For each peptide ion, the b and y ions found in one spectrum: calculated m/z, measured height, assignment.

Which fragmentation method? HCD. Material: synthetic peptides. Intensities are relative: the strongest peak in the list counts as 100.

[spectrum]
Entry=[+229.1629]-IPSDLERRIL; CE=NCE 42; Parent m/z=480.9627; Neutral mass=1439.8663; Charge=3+
[132.10, 5] y1
[245.19, 2] y2
[279.20, 11] y4(2+)
[343.25, 100] b1
[343.72, 40] y5(2+)
[400.26, 27] y6(2+)
[401.29, 7] y3
[440.31, 1] b2
[457.77, 1] y7(2+)
[520.80, 4] b7(2+)
[527.34, 8] b3
[549.82, 12] y9(2+)
[557.39, 1] y4
[642.37, 31] b4
[755.45, 1] b5

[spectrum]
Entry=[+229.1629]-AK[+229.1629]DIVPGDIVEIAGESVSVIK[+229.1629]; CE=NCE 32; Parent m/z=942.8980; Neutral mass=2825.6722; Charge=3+
[376.28, 22] y1
[387.25, 12] b3(2+)
[443.79, 7] b4(2+)
[489.36, 28] y2
[493.33, 22] b5(2+)
[541.85, 2] b6(2+)
[570.36, 1] b7(2+)
[588.43, 11] y3
[627.88, 48] b8(2+)
[675.46, 38] y4
[684.42, 35] b9(2+)
[733.95, 36] b10(2+)
[773.49, 6] b3
[774.53, 13] y5
[798.47, 100] b11(2+)
[855.02, 33] b12(2+)
[861.56, 18] y6
[886.58, 5] b4
[890.53, 23] b13(2+)
[919.05, 9] b14(2+)
[983.57, 10] b15(2+)
[985.64, 20] b5
[990.60, 6] y7
[1027.08, 5] b16(2+)
[1027.60, 4] y18(2+)
[1047.62, 25] y8
[1118.66, 16] y9
[1120.13, 1] b18(2+)
[1231.75, 4] y10
[1254.75, 2] b8
[1360.79, 4] y11
[1367.83, 2] b9
[1466.90, 1] b10

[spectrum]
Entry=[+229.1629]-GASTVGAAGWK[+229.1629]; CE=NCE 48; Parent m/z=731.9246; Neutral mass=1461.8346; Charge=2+
[287.19, 100] b1
[358.23, 80] b2
[376.28, 32] y1
[445.26, 86] b3
[546.31, 62] b4
[562.36, 6] y2
[619.38, 9] y3
[645.38, 19] b5
[702.40, 41] b6
[773.44, 9] b7
[818.47, 3] y6

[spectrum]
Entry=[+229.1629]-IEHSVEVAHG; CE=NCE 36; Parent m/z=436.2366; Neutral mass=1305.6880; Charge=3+
[213.10, 55] y2
[284.14, 17] y3
[305.18, 51] b3(2+)
[343.25, 21] b1
[348.70, 44] b4(2+)
[383.20, 8] y4
[398.23, 13] b5(2+)
[462.75, 60] b6(2+)
[472.30, 100] b2
[609.36, 14] b3
[611.31, 4] y6
[696.39, 6] b4
[698.35, 5] y7
[795.46, 2] b5
[924.50, 2] b6

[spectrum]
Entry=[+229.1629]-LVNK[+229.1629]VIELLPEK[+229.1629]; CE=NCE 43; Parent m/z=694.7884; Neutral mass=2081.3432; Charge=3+
[301.69, 8] y3(2+)
[343.25, 27] b1
[376.28, 46] y1
[442.32, 13] b2
[457.32, 36] b4(2+)
[505.32, 11] y2
[506.85, 45] b5(2+)
[556.37, 8] b3
[563.39, 30] b6(2+)
[602.37, 100] y3
[627.91, 84] b7(2+)
[684.45, 32] b8(2+)
[715.46, 15] y4
[741.00, 6] b9(2+)
[821.02, 2] y10(2+)
[828.54, 7] y5
[870.56, 2] y11(2+)
[913.62, 4] b4
[957.58, 5] y6
[1012.69, 4] b5
[1070.67, 4] y7
[1125.78, 2] b6
[1169.73, 1] y8
[1254.82, 5] b7
[1367.90, 2] b8

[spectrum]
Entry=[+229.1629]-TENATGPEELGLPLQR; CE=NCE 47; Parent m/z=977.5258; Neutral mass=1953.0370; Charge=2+
[175.12, 100] y1
[303.18, 19] y2
[331.22, 66] b1
[460.26, 67] b2
[513.31, 40] y4
[574.30, 70] b3
[626.40, 5] y5
[645.34, 33] b4
[683.42, 11] y6
[746.39, 22] b5
[796.50, 12] y7
[803.41, 27] b6
[925.55, 6] y8
[1029.51, 8] b8
[1151.64, 3] y10
[1158.55, 6] b9
[1208.66, 4] y11
[1271.63, 1] b10
[1309.71, 2] y12
[1328.65, 1] b11
[1380.75, 1] y13

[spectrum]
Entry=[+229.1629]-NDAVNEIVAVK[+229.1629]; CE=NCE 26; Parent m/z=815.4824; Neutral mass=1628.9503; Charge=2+
[344.21, 17] b1
[376.28, 100] y1
[459.24, 89] b2
[475.34, 40] y2
[530.28, 30] b3
[546.38, 73] y3
[629.35, 51] b4
[645.45, 49] y4
[743.39, 22] b5
[758.53, 32] y5
[872.43, 50] b6
[887.58, 14] y6
[985.52, 46] b7
[1001.62, 45] y7
[1084.58, 57] b8
[1100.69, 22] y8
[1155.62, 46] b9
[1171.72, 58] y9
[1254.69, 43] b10
[1286.75, 14] y10

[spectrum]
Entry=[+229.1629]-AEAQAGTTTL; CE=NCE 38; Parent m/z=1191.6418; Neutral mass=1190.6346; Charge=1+
[233.15, 2] y2
[301.21, 35] b1
[430.25, 99] b2
[501.29, 65] b3
[629.35, 100] b4
[700.38, 35] b5
[757.40, 28] b6
[858.45, 15] b7
[959.50, 5] b8

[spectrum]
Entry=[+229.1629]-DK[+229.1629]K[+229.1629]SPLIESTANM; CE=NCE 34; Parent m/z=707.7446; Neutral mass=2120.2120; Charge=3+
[150.06, 37] y1
[264.10, 38] y2
[335.14, 3] y3
[345.20, 23] b1
[351.73, 3] b2(2+)
[530.36, 16] b3(2+)
[573.88, 33] b4(2+)
[622.40, 5] b5(2+)
[678.94, 100] b6(2+)
[735.49, 58] b7(2+)
[800.01, 66] b8(2+)
[843.52, 32] b9(2+)
[894.05, 15] b10(2+)
[929.57, 8] b11(2+)
[986.59, 10] b12(2+)
[1059.71, 1] b3
[1146.74, 1] b4

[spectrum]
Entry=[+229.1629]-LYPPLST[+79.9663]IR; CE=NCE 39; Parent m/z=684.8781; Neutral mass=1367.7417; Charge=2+
[175.12, 36] y1
[288.20, 34] y2
[343.25, 100] b1
[506.32, 86] b2
[603.37, 7] b3
[813.51, 12] b5